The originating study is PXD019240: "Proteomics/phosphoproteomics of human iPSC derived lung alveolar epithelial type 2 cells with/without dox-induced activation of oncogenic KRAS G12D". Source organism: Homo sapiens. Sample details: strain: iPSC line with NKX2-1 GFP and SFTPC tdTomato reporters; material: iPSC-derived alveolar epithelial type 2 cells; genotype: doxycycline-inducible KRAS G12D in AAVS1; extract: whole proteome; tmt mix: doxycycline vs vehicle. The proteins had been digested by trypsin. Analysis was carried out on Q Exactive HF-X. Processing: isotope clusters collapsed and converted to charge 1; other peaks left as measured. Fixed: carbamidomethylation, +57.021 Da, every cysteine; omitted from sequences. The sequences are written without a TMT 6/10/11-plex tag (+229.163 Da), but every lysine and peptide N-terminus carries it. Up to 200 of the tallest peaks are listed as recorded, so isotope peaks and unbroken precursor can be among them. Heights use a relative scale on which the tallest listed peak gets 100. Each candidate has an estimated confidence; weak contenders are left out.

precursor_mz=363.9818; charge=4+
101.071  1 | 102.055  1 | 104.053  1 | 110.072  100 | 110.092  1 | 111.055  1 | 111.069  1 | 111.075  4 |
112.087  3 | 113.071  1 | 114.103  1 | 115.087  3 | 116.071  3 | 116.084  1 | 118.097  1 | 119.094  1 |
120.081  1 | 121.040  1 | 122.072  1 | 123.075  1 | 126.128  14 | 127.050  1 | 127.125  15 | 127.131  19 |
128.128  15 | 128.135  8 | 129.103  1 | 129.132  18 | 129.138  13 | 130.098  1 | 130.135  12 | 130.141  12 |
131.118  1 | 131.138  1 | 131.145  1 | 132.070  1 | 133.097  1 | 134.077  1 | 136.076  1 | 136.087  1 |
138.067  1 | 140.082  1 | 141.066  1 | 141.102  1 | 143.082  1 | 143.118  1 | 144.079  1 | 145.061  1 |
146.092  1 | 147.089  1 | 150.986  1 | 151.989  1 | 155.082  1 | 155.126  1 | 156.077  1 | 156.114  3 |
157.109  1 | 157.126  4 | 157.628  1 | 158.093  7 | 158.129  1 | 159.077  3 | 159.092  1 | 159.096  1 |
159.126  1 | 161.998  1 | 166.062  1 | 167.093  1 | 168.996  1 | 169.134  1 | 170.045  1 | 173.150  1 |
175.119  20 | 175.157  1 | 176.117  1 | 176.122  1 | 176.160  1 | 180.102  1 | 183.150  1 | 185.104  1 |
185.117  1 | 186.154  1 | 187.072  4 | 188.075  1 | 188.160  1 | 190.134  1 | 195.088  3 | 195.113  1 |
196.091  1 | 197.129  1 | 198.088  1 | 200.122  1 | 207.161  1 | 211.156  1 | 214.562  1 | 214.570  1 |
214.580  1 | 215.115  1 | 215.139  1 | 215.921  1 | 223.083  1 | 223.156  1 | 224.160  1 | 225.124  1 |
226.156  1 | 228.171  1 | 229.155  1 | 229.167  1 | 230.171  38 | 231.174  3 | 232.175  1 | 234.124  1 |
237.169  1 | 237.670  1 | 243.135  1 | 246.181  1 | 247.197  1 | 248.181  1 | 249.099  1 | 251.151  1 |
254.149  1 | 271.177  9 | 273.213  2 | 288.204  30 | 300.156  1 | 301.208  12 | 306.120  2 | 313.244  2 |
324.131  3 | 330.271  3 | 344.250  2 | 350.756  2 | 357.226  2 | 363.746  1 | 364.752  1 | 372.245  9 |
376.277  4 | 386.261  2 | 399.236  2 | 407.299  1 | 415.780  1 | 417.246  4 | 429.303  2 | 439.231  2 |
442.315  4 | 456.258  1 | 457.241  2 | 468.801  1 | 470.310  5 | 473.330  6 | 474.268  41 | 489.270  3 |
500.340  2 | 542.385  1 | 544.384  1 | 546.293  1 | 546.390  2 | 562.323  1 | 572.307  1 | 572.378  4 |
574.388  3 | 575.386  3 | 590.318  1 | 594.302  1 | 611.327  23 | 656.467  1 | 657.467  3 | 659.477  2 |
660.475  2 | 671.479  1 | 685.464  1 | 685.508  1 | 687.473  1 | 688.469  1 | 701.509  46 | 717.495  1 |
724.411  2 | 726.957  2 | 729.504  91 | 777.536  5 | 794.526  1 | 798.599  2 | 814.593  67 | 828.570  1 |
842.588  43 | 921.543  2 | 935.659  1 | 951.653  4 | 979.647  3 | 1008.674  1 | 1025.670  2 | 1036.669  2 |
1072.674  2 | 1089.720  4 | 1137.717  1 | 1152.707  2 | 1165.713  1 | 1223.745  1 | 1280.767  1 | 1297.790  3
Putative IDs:
1. AAKLHGELR (0.99)
Modified residues: only the fixed ones
Molecular formula: C59[13C]8H115N17[15N]2O16
Calculated mass: 1451.8978 Da
Precursor error: +0.2 ppm
Share of listed intensity explained: 83%
Taxon: Homo sapiens
Observed mass: 1451.898 Da
Order taken from the database: none
Annotated peaks: 102.055 [Imm-E], 110.072 [Imm-H], 112.087 [Imm-R-NH3], 126.128 [reporter ion], 127.125 [reporter ion], 127.131 [reporter ion], 128.128 [reporter ion], 128.135 [reporter ion], 129.132 [reporter ion], 129.138 [reporter ion], 130.135 [reporter ion], 130.141 [reporter ion], 131.138 [reporter ion], 131.145 [reporter ion], 157.109 [y1-H2O], 158.093 [y1-NH3], 159.077 [int. GE-CO], 167.093 [int. HG-CO], 175.119 [y1], 176.122 [y1 isotope], 187.072 [int. GE], 188.075 [int. GE isotope], 195.088 [int. HG], 196.091 [int. HG isotope], 200.122 [y3-H2O²⁺], 215.139 [int. EL-CO], 223.156 [int. LH-CO], 224.160 [int. LH-CO isotope], 225.124 [int. EL-H2O], 230.171 [tag ion], 231.174 [tag ion isotope], 232.175 [tag ion 2nd isotope], 243.135 [int. EL], 251.151 [int. LH], 271.177 [y2-NH3], 273.213 [a1], 288.204 [y2], 300.156 [int. GEL], 301.208 [b1], 306.120 [int. HGE-H2O], 324.131 [int. HGE], 344.250 [a2], 372.245 [b2], 399.236 [y3-H2O], 417.246 [y3], 429.303 [int. AK], 456.258 [y4-H2O], 457.241 [y4-NH3], 474.268 [y4], 542.385 [int. AKL], 594.302 [y5-NH3], 611.327 [y5], 701.509 [a3], 724.411 [y6], 726.957 [precursor²⁺], 729.504 [b3], 814.593 [a4], 842.588 [b4], 951.653 [a5], 979.647 [b5], 1008.674 [a6], 1036.669 [b6], 1137.717 [a7], 1152.707 [y8], 1165.713 [b7]